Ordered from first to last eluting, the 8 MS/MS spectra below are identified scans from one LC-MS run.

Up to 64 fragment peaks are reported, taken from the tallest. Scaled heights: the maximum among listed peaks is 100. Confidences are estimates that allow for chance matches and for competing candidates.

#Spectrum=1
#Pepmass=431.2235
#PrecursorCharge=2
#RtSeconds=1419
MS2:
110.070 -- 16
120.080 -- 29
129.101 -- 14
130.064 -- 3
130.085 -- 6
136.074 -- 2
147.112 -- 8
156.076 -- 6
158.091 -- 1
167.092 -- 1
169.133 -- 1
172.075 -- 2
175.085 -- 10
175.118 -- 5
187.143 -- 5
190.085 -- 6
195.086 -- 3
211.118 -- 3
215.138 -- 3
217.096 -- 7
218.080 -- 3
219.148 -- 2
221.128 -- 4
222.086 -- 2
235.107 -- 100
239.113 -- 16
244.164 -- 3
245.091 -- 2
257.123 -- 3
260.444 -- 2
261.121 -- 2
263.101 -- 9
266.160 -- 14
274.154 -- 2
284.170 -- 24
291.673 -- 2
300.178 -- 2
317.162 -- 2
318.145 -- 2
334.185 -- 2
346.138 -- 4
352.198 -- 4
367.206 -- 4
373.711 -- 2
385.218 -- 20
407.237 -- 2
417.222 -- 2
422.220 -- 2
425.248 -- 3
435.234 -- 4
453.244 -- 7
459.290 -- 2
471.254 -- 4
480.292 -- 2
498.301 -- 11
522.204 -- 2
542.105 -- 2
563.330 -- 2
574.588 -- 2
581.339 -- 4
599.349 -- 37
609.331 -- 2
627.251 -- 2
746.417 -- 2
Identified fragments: 147.112 = y1, 284.170 = y2, 385.218 = y3, 498.301 = y4, 599.349 = y5, 300.178 = y5++, 746.417 = y6, 373.711 = y6++, 263.101 = b2, 129.101 = y1-H2O, 130.085 = y1-NH3, 266.160 = y2-H2O, 367.206 = y3-H2O, 480.292 = y4-H2O, 581.339 = y5-H2O, 245.091 = b2-H2O, 346.138 = b3-H2O, 235.107 = a2, 422.220 = prec-H2O++, 187.143 = internal TL-CO, 211.118 = internal TH-CO, 215.138 = internal TL, 239.113 = internal TH, 334.185 = internal LTH-H2O, 352.198 = internal LTH, 453.244 = internal TLTH, 110.070 = H immonium, 120.080 = F immonium
Possible sequences:
  DFTLTHK (99%)
Measured neutral mass: 860.432 Da

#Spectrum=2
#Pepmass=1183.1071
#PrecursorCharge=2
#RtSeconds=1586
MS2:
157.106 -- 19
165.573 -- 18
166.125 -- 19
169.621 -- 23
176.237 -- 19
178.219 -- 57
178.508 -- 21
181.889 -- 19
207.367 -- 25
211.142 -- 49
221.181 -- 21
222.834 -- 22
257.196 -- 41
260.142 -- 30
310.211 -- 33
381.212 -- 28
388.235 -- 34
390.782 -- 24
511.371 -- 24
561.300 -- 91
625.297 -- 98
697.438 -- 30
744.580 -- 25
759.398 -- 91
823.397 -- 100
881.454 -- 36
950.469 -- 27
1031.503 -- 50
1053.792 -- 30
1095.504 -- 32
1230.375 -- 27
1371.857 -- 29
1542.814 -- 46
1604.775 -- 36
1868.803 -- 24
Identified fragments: 381.212 = y3, 625.297 = y5, 823.397 = y7, 1095.504 = y10, 260.142 = b2, 388.235 = b3, 697.438 = b6, 1542.814 = b15, 561.300 = y5-CH4SO, 759.398 = y7-CH4SO, 1031.503 = y10-CH4SO, 1604.775 = y16-CH4SO, 310.211 = internal PLV
Possible sequences:
  MKKPLVSTSANISGQPTPM[Oxidation]SFK (90%)
Measured neutral mass: 2364.200 Da

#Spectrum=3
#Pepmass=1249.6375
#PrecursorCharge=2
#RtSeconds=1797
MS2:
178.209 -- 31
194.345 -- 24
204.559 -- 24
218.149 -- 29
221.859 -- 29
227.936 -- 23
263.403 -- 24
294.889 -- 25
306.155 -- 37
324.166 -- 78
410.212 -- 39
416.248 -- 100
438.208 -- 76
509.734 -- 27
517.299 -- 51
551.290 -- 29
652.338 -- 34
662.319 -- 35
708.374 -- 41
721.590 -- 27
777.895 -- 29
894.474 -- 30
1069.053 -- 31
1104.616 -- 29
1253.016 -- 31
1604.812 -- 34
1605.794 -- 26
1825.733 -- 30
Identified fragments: 218.149 = y2, 416.248 = y4, 517.299 = y5, 1604.812 = y15, 324.166 = b3, 438.208 = b4, 551.290 = b5, 652.338 = b6, 894.474 = b8, 1104.616 = b10, 777.895 = b14++, 306.155 = b3-H2O, 410.212 = a4
Possible sequences:
  SVHNLTNKPLTSFDLNAETPTAK (90%)
Measured neutral mass: 2497.260 Da

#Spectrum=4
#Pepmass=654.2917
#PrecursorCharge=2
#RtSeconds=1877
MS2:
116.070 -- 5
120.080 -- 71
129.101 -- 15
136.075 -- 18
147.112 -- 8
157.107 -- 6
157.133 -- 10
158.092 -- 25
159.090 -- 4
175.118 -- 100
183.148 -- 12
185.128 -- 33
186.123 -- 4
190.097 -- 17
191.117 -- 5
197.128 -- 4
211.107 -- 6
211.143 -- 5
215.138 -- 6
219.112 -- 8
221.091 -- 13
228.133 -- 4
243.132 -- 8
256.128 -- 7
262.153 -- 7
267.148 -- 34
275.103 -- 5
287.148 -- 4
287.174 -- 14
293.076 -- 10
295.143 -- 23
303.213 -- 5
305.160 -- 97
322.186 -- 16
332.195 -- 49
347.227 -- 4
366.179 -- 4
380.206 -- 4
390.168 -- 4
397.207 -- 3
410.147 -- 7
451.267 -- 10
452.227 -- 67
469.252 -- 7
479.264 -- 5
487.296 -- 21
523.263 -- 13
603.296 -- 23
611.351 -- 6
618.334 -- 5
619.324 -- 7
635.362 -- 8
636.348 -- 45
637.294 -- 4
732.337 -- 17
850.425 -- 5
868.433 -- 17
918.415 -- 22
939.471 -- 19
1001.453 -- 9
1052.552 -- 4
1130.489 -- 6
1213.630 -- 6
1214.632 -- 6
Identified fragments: 175.118 = y1, 603.296 = y6, 732.337 = y7, 918.415 = y8, 243.132 = b2, 390.168 = b3, 157.107 = y1-H2O, 158.092 = y1-NH3, 1001.453 = y9-CH4SO, 1130.489 = y10-CH4SO, 215.138 = a2, 159.090 = W immonium
Possible sequences:
  IEM[Oxidation]WEGGWGAR (99%)
Measured neutral mass: 1306.569 Da

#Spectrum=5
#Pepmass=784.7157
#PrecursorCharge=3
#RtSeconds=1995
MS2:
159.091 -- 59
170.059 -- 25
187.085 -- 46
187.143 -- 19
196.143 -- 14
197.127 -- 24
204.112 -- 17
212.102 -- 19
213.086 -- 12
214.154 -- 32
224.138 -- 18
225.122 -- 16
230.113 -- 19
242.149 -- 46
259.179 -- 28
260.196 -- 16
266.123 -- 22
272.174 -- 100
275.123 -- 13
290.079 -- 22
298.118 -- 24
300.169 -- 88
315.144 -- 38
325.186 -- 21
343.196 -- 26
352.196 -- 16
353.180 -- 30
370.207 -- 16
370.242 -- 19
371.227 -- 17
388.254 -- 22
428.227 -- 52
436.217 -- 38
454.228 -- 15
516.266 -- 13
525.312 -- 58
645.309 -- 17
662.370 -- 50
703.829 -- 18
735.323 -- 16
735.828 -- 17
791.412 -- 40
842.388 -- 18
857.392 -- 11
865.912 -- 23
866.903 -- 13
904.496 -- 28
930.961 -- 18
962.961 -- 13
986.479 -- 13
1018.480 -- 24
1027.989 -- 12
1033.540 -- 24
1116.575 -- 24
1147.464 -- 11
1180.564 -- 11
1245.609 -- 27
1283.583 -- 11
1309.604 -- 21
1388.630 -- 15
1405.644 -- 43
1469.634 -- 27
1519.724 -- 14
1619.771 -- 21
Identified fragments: 260.196 = y2, 388.254 = y3, 525.312 = y4, 662.370 = y5, 791.412 = y6, 904.496 = y7, 1033.540 = y8, 1180.564 = y9, 1309.604 = y10, 1469.634 = y11, 735.323 = y11++, 842.388 = y13++, 962.961 = y15++, 300.169 = b2, 428.227 = b3, 370.242 = y3-H2O, 371.227 = y3-NH3, 1116.575 = y9-CH4SO, 1245.609 = y10-CH4SO, 1405.644 = y11-CH4SO, 1619.771 = y13-CH4SO, 930.961 = y15-CH4SO++, 1018.480 = y16-NH3++, 272.174 = a2, 212.102 = internal QT-H2O, 214.154 = internal QL-CO, 230.113 = internal QT, 242.149 = internal QL, 266.123 = internal HQ, 275.123 = internal HH, 290.079 = internal C[Carbamidomethyl]E, 315.144 = internal WQ, 325.186 = internal LQT-H2O, 343.196 = internal LQT, 370.207 = internal QLQ, 516.266 = internal HHQL, 159.091 = W immonium, 735.828 = y11++ iso1
Possible sequences:
  LWQLQTLC[Carbamidomethyl]EM[Oxidation]ELEHHQLK (98%)
Measured neutral mass: 2351.125 Da

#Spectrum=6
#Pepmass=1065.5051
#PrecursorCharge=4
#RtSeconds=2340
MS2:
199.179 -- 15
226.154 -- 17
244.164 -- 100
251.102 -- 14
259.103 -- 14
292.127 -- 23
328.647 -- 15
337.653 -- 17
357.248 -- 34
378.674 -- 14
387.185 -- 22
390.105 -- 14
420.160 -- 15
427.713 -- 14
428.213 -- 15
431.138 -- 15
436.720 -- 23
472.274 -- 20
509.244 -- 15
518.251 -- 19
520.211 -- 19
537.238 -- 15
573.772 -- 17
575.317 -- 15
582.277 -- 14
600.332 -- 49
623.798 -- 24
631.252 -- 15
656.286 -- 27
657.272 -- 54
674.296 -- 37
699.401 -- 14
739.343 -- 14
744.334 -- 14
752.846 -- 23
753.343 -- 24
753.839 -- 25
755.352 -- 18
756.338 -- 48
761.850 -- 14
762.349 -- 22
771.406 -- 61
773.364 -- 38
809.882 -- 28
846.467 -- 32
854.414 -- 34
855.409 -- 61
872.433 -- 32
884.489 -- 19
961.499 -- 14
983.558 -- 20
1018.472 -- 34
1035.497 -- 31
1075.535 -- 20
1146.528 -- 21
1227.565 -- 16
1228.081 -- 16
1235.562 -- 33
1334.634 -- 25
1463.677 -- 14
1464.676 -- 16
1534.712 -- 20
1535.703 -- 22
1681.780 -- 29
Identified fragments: 244.164 = y2, 357.248 = y3, 472.274 = y4, 600.332 = y6, 699.401 = y7, 846.467 = y8, 961.499 = y9, 1075.535 = y10, 1235.562 = y11, 1334.634 = y12, 1463.677 = y13, 1534.712 = y14, 1681.780 = y15, 1227.565 = y22++, 537.238 = b5, 674.296 = b6, 337.653 = b6++, 773.364 = b7, 387.185 = b7++, 872.433 = b8, 436.720 = b8++, 1035.497 = b9, 518.251 = b9++, 582.277 = b10++, 761.850 = b14++, 226.154 = y2-H2O, 420.160 = b4-H2O, 520.211 = b5-NH3, 656.286 = b6-H2O, 657.272 = b6-NH3, 328.647 = b6-H2O++, 755.352 = b7-H2O, 756.338 = b7-NH3, 378.674 = b7-NH3++, 854.414 = b8-H2O, 855.409 = b8-NH3, 427.713 = b8-H2O++, 1018.472 = b9-NH3, 509.244 = b9-H2O++, 1146.528 = b10-NH3, 573.772 = b10-NH3++, 623.798 = b11-H2O++, 752.846 = b14-H2O++, 753.343 = b14-NH3++, 809.882 = b15-NH3++, 259.103 = internal SGN, 292.127 = internal YQ, 390.105 = internal C[Carbamidomethyl]ND, 431.138 = internal DDEA, 753.839 = b14-NH3++ iso1, 762.349 = b14++ iso1, 1464.676 = y13 iso1, 1535.703 = y14 iso1
Possible sequences:
  QGHDVHVVYQTSGNIAVTDDEALKFAEVC[Carbamidomethyl]NDFVGADLPK (99%)
Measured neutral mass: 4257.991 Da

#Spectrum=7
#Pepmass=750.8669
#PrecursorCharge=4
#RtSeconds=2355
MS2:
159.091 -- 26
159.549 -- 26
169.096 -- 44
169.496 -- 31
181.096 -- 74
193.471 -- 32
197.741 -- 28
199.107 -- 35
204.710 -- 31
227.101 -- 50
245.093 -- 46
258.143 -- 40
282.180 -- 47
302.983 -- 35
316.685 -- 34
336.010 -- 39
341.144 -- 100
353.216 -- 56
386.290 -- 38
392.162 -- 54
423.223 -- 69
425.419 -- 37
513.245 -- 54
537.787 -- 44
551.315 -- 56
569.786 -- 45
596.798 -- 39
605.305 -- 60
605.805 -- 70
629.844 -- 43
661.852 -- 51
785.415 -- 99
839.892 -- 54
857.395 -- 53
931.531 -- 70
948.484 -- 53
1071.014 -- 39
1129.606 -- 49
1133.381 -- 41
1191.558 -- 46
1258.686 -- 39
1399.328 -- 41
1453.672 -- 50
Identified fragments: 423.223 = y3, 551.315 = y4, 785.415 = y6, 948.484 = y7, 1191.558 = y9, 839.892 = y13++, 245.093 = b2, 392.162 = b3, 857.395 = b8, 513.245 = b10++, 569.786 = b11++, 605.305 = b12++, 661.852 = b13++, 258.143 = y2-H2O, 181.096 = b2-CH4SO, 1258.686 = b13-CH4SO, 282.180 = internal PAI, 341.144 = internal PEN, 353.216 = internal PAIA, 605.805 = b12++ iso1
Possible sequences:
  M[Oxidation]PFSIGAHPAIALPENFENYSFKFEK (90%)
Measured neutral mass: 2999.438 Da

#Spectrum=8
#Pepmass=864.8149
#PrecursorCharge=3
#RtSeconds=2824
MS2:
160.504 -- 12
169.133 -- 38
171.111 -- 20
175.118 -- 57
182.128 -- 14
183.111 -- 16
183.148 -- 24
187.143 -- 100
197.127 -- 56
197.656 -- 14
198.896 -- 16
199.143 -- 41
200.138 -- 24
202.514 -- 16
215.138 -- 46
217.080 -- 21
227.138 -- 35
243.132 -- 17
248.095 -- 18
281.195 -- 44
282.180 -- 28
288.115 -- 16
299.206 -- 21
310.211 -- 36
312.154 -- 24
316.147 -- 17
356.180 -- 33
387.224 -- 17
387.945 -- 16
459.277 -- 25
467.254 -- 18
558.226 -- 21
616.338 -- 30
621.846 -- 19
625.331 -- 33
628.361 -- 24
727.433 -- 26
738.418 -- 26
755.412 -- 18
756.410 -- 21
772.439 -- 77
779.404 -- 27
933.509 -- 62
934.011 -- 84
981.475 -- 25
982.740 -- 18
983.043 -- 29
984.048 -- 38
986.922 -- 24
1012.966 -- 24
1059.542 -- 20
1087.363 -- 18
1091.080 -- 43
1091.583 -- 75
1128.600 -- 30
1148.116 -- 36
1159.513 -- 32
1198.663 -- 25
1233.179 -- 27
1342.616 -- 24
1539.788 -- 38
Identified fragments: 175.118 = y1, 459.277 = y3, 772.439 = y6, 1128.600 = y9, 933.509 = y15++, 983.043 = y16++, 1091.080 = y18++, 200.138 = b2, 299.206 = b3, 628.361 = b6, 727.433 = b7, 755.412 = y6-NH3, 1539.788 = y12-NH3, 182.128 = b2-H2O, 183.111 = b2-NH3, 281.195 = b3-H2O, 282.180 = b3-NH3, 310.211 = internal PVI, 316.147 = internal SEV, 625.331 = internal PVIWE, 738.418 = internal PVIWEI, 934.011 = y15++ iso1, 1091.583 = y18++ iso1
Possible sequences:
  KAVISEVPVIWEILQDAIEQRR (90%)
Measured neutral mass: 2591.423 Da

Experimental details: Sample from Flavobacterium johnsoniae UW101. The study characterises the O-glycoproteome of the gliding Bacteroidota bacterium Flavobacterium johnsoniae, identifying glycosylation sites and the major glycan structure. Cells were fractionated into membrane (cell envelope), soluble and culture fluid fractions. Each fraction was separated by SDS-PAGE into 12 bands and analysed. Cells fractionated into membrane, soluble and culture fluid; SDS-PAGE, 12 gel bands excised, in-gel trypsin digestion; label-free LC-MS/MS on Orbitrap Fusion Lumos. Sample conditions: strain: UW101; material: soluble fraction; extract: SDS-PAGE gel bands, trypsin digest. Protein digestion was performed with trypsin. Instrument for these spectra: Orbitrap Fusion Lumos.